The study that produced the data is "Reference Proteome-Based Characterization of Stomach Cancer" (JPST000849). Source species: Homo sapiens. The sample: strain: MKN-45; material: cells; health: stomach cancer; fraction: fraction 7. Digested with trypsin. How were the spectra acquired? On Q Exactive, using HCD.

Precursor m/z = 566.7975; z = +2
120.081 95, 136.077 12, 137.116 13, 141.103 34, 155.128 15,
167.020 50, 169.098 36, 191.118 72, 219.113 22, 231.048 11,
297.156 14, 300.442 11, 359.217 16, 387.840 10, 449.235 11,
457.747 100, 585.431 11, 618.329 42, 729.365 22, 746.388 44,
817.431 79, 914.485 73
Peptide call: AFPAQTASGFK[Label:13C(6)15N(2)]
Probability correct: 0.99
Modified residues: a heavy SILAC label on K11
Monoisotopic mass: 1131.5804 Da
Precursor mass error: +0.0 ppm
Backbone bonds with an ion: 6 of 10
Protein: BAR/IMD domain-containing adapter protein 2 (BAIAP2, Q9UQB8)
Location: 477-487
Species: Homo sapiens
Precursor neutral mass: 1131.580 Da
Identified fragments: 120.081 is F immonium, 137.116 is y1-H2O+, 141.103 is PA-CO internal, 155.128 is y1+, 169.098 is PA internal, 191.118 is a2+, 219.113 is b2+, 297.156 is PAQ internal, 359.217 is y3+, 449.235 is y9-NH3++, 457.747 is y9++, 618.329 is y6+, 729.365 is y7-NH3+, 746.388 is y7+, 817.431 is y8+, 914.485 is y9+